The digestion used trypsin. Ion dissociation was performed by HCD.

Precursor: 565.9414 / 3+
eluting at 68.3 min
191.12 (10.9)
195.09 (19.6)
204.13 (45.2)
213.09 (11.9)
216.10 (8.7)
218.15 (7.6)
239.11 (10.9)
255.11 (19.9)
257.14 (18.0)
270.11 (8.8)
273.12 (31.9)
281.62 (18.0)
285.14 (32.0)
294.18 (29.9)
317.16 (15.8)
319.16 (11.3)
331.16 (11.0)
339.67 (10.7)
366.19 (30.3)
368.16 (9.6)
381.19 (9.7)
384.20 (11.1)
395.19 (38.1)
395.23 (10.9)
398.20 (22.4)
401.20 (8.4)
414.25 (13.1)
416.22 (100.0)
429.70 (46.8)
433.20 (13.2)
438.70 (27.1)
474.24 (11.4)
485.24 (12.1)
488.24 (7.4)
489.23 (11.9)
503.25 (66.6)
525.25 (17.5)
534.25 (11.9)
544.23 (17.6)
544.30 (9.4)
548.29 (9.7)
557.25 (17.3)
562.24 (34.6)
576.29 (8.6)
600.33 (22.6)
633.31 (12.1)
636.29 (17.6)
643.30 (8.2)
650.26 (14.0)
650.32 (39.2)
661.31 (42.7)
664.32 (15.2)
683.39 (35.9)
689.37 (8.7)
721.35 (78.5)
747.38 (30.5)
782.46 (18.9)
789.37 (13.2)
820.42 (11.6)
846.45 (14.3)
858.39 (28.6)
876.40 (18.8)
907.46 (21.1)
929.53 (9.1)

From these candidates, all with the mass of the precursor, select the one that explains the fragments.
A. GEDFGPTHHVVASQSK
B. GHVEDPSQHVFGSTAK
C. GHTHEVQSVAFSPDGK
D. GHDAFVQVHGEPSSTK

C = GHTHEVQSVAFSPDGK. In terms of matched b and y ions, the counts are 0 for A, 3 for B, 19 for C and 1 for D.

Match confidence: confident
Ions assigned:
mz,ion
416.22,y4
721.35,y7
503.25,y5
429.70,b8-H2O^2+
204.13,y2
661.31,b6
650.32,y6
395.19,b7^2+
562.24,b5
858.39,b8-H2O
438.70,b8^2+
398.20,y4-H2O
907.46,y9
195.09,b2
876.40,b8
281.62,b5^2+
544.23,b5-H2O
433.20,b4
789.37,b7
485.24,y5-H2O
633.31,a6
213.09,internal-PD
820.42,y8
319.16,y3
331.16,b6^2+
239.11,internal-HT
368.16,internal-THE
270.11,internal-PDG
216.10,internal-QS
643.30,b6-H2O
488.24,b9^2+